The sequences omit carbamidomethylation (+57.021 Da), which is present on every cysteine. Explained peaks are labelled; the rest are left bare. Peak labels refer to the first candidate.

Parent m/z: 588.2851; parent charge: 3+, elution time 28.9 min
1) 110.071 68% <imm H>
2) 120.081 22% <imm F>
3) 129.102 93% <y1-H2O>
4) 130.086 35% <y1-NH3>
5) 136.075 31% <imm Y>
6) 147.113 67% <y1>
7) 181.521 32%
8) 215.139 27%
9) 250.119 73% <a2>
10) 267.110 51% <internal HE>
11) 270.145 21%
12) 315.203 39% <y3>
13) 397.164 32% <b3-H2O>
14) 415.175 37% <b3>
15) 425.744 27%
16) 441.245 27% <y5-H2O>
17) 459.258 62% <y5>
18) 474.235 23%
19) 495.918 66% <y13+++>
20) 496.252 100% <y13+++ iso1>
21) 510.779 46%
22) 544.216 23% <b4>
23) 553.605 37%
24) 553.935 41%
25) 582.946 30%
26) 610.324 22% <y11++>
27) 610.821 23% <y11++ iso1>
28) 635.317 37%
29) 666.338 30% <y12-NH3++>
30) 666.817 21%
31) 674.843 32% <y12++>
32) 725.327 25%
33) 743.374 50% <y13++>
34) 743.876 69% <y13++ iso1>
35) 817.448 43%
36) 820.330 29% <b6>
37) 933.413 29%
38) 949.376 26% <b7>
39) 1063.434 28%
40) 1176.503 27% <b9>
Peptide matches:
#1 NYHEFEENLKGSPAK: 99%
PTMs: none | Error: +0.7 ppm | Protein: Uncharacterized protein (TGME49_266080, S8EZ69) | Measured neutral mass: 1761.833 Da

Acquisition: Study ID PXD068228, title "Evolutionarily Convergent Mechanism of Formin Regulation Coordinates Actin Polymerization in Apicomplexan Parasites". This sample is of Toxoplasma gondii ME49 origin. The sample: strain: ME49; extract: in-gel tryptic digest. Peptides were generated by digestion with trypsin. Note that the instrument was Orbitrap Eclipse.